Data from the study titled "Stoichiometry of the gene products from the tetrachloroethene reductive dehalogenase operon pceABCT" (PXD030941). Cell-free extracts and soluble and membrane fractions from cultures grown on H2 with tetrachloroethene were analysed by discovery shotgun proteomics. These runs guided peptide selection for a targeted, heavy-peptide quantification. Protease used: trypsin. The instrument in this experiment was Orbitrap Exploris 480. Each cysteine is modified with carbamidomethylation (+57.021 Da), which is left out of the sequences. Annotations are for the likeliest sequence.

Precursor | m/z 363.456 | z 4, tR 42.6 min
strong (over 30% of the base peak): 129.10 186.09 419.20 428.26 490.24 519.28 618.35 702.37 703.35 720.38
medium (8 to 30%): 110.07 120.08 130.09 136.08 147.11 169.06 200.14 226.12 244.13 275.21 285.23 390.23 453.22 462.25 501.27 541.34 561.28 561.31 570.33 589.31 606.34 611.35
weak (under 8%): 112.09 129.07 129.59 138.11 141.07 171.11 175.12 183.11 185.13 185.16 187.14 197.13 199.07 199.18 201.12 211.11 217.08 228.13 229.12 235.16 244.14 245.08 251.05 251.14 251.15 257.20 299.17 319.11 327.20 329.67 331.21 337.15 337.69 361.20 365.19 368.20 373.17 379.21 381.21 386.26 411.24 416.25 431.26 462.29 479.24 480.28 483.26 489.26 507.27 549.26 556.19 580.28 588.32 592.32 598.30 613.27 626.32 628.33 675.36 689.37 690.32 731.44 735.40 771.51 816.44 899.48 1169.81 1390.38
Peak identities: 129.10 y1-H2O, 490.24 b5-NH3, 519.28 y4, 703.35 b7-NH3, 720.38 b7, 702.37 b7-H2O, 419.20 b4-NH3, 618.35 y5, 275.21 y2, 501.27 y4-H2O, 589.31 b6-NH3, 147.11 y1, 110.07 immonium H, 130.09 y1-NH3, 200.14 internal NL-CO, 606.34 b6, 390.23 y3, 129.07 internal GA, 217.08 internal ED-CO, 507.27 b5, 201.12 internal VE-CO, 489.26 b5-H2O, 816.44 b8-NH3, 245.08 internal ED, 373.17 internal EDK, 129.59 y2-NH3^2, 171.11 internal AV, 588.32 b6-H2O, 257.20 y2-H2O, 228.13 internal NL, 229.12 internal VE, 361.20 b3-H2O, 138.11 y2^2, 251.14 y4-H2O^2, 211.11 internal VE-H2O, 327.20 internal VNL, 251.15 internal LH, 379.21 b3, 365.19 internal HGAV
Top hit: QLHGAVNLVEDKK (prob. 0.99)
Molecular formula: C63H107N19O20
Theoretical neutral mass: 1449.7940 Da
Matched intensity: 54%
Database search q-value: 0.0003
Precursor neutral mass: 1449.795 Da
Residues the ladder does not order: Q1-H3, G4-A5